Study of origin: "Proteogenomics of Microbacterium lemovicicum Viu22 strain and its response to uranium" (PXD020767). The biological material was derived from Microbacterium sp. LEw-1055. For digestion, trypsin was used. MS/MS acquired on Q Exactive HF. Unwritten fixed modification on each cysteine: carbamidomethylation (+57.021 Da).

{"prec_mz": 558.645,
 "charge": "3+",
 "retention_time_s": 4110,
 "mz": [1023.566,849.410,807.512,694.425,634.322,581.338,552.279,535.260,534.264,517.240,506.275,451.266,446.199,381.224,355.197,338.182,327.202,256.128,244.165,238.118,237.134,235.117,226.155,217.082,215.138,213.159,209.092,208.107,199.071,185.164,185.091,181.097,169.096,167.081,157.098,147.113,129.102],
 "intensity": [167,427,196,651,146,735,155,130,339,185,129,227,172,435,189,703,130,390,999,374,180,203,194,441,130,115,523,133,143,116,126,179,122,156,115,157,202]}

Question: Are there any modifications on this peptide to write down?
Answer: Modifications to report: none.

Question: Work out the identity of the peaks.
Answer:
129.102,y(1)-H2O
147.113,y(1)
157.098,int PS-CO
167.081,int PS-H2O
169.096,int PA
185.091,int PS
199.071,int SE-H2O
208.107,b(2)-H2O
209.092,b(2)-NH3
215.138,int LT
217.082,int SE
226.155,y(2)-H2O
235.117,int HP
237.134,int VH
238.118,int APS-H2O
244.165,y(2)
256.128,int APS
338.182,int TVH
355.197,int PSAV
381.224,y(3)
451.266,int LTVH
534.264,b(6)-H2O
535.260,b(6)-NH3
552.279,b(6)
581.338,y(5)
634.322,b(7)-NH3
694.425,y(6)
807.512,y(7)
849.410,b(9)-H2O
1023.566,y(9)

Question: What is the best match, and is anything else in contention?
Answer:
1. QPAPSAVSEILTVHPK (very high)

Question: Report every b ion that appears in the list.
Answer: b6.

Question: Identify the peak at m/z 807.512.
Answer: m/z 807.512, ion y(7), the last 7 residues (ILTVHPK), charge 1+.

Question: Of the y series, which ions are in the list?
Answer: y1, y2, y3, y5, y6, y7 and y9.

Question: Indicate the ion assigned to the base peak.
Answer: mz=244.165; ion=y(2); description=the last 2 residues (PK), charge 1+